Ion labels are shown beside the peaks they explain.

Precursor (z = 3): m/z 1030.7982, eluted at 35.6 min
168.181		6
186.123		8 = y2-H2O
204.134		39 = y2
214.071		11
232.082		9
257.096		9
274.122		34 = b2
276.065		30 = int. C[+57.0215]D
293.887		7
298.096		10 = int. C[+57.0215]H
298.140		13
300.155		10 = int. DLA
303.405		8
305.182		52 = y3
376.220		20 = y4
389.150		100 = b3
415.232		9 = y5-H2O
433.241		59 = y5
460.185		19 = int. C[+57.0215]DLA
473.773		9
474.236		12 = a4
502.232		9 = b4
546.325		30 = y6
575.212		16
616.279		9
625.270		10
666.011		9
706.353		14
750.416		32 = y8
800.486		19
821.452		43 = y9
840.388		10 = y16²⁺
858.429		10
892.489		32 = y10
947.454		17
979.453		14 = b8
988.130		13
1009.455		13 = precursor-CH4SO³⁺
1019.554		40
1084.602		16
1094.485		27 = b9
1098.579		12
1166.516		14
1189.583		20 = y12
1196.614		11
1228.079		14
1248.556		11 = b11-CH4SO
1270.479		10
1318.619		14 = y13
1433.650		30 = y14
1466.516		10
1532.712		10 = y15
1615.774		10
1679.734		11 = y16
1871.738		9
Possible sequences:
1. IC[+57.0215]DLADKYDAM[+15.9949]VM[+15.9949]VDEC[+57.0215]HAAGFIGATGK (prob. 99%)
Modified residues: carbamidomethylation on C2, oxidation on M11, oxidation on M13 and carbamidomethylation on C17
Elemental formula: C130H204N34O45S4
Calculated monoisotopic mass: 3089.3603 Da
Precursor error: +4.0 ppm
Cleavages seen: 18 of 27

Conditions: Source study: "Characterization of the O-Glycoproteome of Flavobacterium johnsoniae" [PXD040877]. Biological source: Flavobacterium johnsoniae UW101. Experimental condition: strain: UW101; extract: SDS-PAGE gel bands, trypsin digest. Digest: trypsin. Instrument used: Orbitrap Fusion Lumos.